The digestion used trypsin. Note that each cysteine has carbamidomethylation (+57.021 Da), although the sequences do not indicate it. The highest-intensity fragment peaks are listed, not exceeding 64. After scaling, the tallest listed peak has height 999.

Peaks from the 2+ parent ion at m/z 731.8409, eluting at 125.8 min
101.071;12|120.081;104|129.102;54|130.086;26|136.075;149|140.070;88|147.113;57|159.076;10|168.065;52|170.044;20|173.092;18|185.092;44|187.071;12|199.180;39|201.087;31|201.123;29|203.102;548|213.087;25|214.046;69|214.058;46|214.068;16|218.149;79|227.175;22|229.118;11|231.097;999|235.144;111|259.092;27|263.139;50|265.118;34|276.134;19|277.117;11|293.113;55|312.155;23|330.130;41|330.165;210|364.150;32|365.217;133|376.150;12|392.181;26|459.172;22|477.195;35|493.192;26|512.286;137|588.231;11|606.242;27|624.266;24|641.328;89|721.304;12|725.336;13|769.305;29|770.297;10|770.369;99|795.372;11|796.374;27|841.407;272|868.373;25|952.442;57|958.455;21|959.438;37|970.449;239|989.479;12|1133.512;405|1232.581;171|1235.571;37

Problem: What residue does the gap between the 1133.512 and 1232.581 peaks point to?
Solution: The separation is 99.069, consistent with valine (V) at residue mass 99.068.

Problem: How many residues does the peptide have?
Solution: Its length is 12 residues.

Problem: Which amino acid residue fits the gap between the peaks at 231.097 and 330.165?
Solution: Between the peaks lies a gap of 99.068, matching valine (V), for which the residue mass is 99.068.

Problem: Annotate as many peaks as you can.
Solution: y1+ 147.113 | y2+ 218.149 | y3+ 365.217 | y4+ 512.286 | y5+ 641.328 | y6+ 770.369 | y7+ 841.407 | y8+ 970.449 | y9+ 1133.512 | y10+ 1232.581 | b2+ 231.097 | b3+ 330.165 | y1-H2O+ 129.102 | y1-NH3+ 130.086 | y2-NH3+ 201.123 | y8-H2O+ 952.442 | b2-H2O+ 213.087 | b3-H2O+ 312.155 | a2+ 203.102 | int EA-CO 173.092 | int EA 201.087 | int EV 229.118 | int VY-CO 235.144 | int EE 259.092 | int VY 263.139 | int YE-CO 265.118 | int EF 277.117 | int YE 293.113 | int EAE 330.130 | int YEA 364.150 | int EVY 392.181 | int EAEE 459.172 | int AEEF 477.195 | int YEAE 493.192 | Imm-F 120.081 | Imm-Y 136.075

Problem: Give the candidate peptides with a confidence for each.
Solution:
1. TEVYEAEEFFAK - 99%

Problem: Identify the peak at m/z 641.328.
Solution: Identity of m/z 641.328: y5+ - the last 5 residues (EFFAK), charge 1+.